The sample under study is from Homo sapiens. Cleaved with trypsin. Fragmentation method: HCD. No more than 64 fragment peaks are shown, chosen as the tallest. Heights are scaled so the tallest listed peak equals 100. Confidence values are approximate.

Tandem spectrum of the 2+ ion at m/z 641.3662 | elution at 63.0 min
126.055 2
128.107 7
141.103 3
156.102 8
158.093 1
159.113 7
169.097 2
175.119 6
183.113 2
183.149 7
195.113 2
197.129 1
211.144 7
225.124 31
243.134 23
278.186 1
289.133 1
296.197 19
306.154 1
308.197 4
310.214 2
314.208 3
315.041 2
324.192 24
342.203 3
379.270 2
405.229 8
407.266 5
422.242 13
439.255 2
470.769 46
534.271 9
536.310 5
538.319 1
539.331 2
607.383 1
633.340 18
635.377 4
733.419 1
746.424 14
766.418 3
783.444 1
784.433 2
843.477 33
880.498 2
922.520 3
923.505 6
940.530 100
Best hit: (ac)-LSVPPLVEVMR
Posterior probability: 0.99
Other candidates: none close
Precursor mass error: +1.2 ppm | Share of listed intensity explained: 88% | Bonds covered: 9 of 10 | Measured neutral mass: 1280.718 Da | Order taken from the database: V9-M10
Peak identities: [(128.107, "a_1"), (156.102, "b_1"), (158.093, "y_1-NH3"), (175.119, "y_1"), (183.149, "internal-PL-CO"), (195.113, "internal-PP"), (197.129, "internal-VP"), (211.144, "internal-PL"), (225.124, "b_2-H2O"), (243.134, "b_2"), (289.133, "y_2-NH3"), (308.197, "internal-PPL"), (310.214, "internal-PLV"), (314.208, "a_3"), (324.192, "b_3-H2O"), (342.203, "b_3"), (405.229, "y_3"), (407.266, "internal-VPPL"), (422.242, "y_7++"), (439.255, "b_4"), (470.769, "y_8++"), (534.271, "y_4"), (536.310, "b_5"), (633.340, "y_5"), (635.377, "internal-PPLVEV"), (746.424, "y_6"), (843.477, "y_7"), (922.520, "y_8-H2O"), (923.505, "y_8-NH3"), (940.530, "y_8")]